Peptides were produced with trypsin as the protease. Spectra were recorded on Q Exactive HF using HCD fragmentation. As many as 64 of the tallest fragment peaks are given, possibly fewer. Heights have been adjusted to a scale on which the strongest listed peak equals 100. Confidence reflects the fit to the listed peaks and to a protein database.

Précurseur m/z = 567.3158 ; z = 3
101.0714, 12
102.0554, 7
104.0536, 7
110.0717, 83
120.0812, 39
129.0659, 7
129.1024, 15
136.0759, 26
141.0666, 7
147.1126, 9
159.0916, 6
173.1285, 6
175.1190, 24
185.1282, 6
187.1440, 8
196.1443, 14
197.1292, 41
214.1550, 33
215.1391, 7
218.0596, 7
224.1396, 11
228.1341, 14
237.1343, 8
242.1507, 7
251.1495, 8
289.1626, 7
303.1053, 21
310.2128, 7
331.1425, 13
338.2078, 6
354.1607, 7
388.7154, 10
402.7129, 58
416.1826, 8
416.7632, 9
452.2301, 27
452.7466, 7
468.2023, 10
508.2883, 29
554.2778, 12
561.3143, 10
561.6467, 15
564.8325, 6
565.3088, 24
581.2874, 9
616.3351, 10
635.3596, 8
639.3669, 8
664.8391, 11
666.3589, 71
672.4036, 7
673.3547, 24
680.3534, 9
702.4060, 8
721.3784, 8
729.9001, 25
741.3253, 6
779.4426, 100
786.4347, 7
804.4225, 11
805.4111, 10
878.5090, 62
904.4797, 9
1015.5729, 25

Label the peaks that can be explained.
101.0714 = a1; 110.0717 = imm H; 136.0759 = imm Y; 175.1190 = y1; 187.1440 = int. IT-CO; 197.1292 = int. IT-H2O; 214.1550 = a2; 215.1391 = int. IT; 218.0596 = int. NC; 224.1396 = b2-H2O; 228.1341 = int. LN; 237.1343 = int. HV; 242.1507 = b2; 251.1495 = int. LH; 289.1626 = y2; 331.1425 = int. LNC; 338.2078 = b3-NH3; 354.1607 = int. CLH; 402.7129 = b7-H2O++; 452.2301 = y3; 468.2023 = int. NCLH; 508.2883 = y8++; 554.2778 = b5-H2O; 561.3143 = p-H2O+++; 561.6467 = p-NH3+++; 564.8325 = y9++; 565.3088 = y4; 616.3351 = y10++; 664.8391 = y11-NH3++; 666.3589 = y5; 673.3547 = y11++; 721.3784 = y12-NH3++; 729.9001 = y12++; 779.4426 = y6; 786.4347 = y13++; 804.4225 = b7-H2O; 805.4111 = b7-NH3; 878.5090 = y7; 904.4797 = b8-NH3; 1015.5729 = y8

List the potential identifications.
QLLNCLHVITLYNR
Match confidence: 99%